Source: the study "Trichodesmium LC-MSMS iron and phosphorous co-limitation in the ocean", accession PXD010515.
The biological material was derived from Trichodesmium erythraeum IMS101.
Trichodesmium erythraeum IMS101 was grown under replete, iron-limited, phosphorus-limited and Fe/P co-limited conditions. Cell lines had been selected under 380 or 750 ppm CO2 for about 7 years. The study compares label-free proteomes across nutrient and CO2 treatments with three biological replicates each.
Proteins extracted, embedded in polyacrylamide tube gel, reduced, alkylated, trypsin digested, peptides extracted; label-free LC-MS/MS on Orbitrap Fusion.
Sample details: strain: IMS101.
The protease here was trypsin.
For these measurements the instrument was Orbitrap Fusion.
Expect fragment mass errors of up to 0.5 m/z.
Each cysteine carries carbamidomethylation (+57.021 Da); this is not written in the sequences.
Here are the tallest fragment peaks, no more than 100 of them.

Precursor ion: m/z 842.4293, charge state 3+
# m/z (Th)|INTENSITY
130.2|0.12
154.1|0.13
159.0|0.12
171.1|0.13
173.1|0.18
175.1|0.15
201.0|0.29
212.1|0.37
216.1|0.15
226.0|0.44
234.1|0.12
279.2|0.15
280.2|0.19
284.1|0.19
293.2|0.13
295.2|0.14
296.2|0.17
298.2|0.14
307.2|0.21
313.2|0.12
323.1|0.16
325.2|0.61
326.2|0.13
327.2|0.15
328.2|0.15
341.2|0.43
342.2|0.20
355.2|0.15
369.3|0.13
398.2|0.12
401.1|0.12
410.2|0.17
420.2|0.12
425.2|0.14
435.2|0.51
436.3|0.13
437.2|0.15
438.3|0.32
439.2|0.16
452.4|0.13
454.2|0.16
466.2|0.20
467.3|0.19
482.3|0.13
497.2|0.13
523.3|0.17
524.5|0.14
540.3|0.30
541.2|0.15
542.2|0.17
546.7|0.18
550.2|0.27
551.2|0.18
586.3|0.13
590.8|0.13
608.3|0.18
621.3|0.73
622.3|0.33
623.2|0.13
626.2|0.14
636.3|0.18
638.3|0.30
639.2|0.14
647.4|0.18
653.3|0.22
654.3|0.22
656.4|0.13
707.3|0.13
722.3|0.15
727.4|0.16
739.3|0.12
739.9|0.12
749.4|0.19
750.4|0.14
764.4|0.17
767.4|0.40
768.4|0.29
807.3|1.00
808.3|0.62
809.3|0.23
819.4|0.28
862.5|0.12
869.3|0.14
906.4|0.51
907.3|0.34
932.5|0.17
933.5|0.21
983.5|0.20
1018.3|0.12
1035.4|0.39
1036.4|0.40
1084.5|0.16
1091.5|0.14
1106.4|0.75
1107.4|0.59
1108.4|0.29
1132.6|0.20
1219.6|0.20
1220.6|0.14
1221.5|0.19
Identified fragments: {"imm(W)": 159.0, "y1": 175.1, "b2": 216.1, "b3": 313.2, "y3": 435.2, "y3 13C": 436.3, "b5": 540.3, "y4": 550.2, "y5": 621.3, "y5 13C": 622.3, "b6": 653.3, "b7-H2O": 722.3, "y6": 807.3, "y6 13C": 808.3, "y7": 906.4, "y7 13C": 907.3, "y8": 1035.4, "y9": 1106.4, "y9 13C": 1107.4, "y10": 1219.6, "y10 13C": 1220.6}
Candidate peptides:
1. TNPQVISLEPNLLAEVWADMER (99%)
Mods: none
Chemical formula: C111H177N29O36S
Monoisotopic mass: 2524.2632 Da
Cleavages seen: 13 of 21
Protein match: Periplasmic binding protein (Tery_3943, Q10XQ2)
Location: 118-139
Residues whose order the peaks leave open: T1-N2, Q4-V5, S7-L12, M20-E21